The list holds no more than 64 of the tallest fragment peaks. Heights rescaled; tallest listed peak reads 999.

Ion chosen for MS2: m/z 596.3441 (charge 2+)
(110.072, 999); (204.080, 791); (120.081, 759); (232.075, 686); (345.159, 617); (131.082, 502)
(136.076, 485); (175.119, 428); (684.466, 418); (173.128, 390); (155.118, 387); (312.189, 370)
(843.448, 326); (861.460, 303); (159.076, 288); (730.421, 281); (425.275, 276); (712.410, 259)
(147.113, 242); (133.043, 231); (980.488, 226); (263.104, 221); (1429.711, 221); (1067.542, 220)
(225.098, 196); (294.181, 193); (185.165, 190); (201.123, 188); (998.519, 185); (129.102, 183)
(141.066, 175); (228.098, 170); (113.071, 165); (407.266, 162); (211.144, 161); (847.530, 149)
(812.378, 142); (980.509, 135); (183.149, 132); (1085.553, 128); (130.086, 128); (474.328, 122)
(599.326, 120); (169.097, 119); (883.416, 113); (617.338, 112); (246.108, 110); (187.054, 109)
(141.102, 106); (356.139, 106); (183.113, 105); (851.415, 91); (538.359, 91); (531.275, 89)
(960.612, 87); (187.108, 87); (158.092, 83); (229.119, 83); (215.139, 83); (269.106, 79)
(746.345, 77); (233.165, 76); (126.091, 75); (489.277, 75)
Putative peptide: C[+57.0215]ALYPLTLIK (confidence 99%)
PTMs: carbamidomethylation on C1
Molecular formula: C56H94N12O14S
Theoretical neutral mass: 1190.6733 Da
Precursor mass error: +0.3 ppm
Bonds covered: 5 of 9
Order not shown by the fragments: C1-A2, P5-L6, T7-I9
Fragment ions:
- y1-H2O, 129.102
- y1-NH3, 130.086
- a1, 133.043
- imm(Y), 136.076
- y1, 147.113
- a2, 204.080
- b2, 232.075
- b3, 345.159
- internal PLTL, 425.275
- y4, 474.328
- internal PLTLI, 538.359
- y6, 684.466
- y7, 847.530
- y8, 960.612

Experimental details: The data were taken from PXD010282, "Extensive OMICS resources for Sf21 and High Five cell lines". Organisms in this study: Spodoptera frugiperda and Trichoplusia ni. Sample conditions: strain: Sf21; material: cells; extract: tryptic peptides, high pH reversed-phase prefractionated; method: MaxQuant Andromeda peak list, HCD FTMS. The protease here was trypsin. Processing: isotope clusters collapsed and converted to charge 1; other peaks left as measured.